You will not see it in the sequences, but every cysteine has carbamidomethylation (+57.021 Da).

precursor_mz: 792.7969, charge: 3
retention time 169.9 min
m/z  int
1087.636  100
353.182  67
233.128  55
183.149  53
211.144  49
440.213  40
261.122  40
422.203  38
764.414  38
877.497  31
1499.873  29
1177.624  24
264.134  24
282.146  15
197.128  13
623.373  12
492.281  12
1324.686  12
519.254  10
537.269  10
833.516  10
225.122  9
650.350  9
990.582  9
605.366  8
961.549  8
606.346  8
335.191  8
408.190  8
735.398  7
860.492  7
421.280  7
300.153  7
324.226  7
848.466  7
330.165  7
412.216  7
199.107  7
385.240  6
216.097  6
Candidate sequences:
1) QLQSPLPLPTTLPLLSASIASTK, probability 90%
Modifications: none; Formula: C108H186N26O33; Theoretical neutral mass: 2375.3676 Da; Share of listed intensity explained: 60%; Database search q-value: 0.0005; Protein match: DmX-like protein 2 (Dmxl2, Q8BPN8); Position in protein: 2189-2211; Species: Mus musculus; Precursor neutral mass: 2375.369 Da
Peak assignments:
m/z 183.149: PL-CO internal
m/z 199.107: PT internal
m/z 211.144: PL internal
m/z 216.097: QS internal
m/z 225.122: b(2)-NH3
m/z 282.146: PTT-H2O internal
m/z 300.153: PTT internal
m/z 324.226: LPL internal
m/z 335.191: y(3)
m/z 353.182: b(3)-NH3
m/z 421.280: PLPL internal
m/z 440.213: b(4)-NH3
m/z 537.269: b(5)-NH3
m/z 606.346: y(6)
m/z 623.373: PLPTTL internal
m/z 650.350: b(6)-NH3
m/z 764.414: y(8)
m/z 860.492: b(8)-NH3
m/z 990.582: y(10)
m/z 1087.636: y(11)
m/z 1499.873: b(14)

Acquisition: The sample was prepared from Mus musculus. Sample conditions: material: whole brain lysate immunoprecipitate; treatment: anti-Gαo IP, GDP; dose: 100 µM nucleotide; extract: gel plug in-gel tryptic digest. The digestion used trypsin. The spectra were recorded on Q Exactive Plus.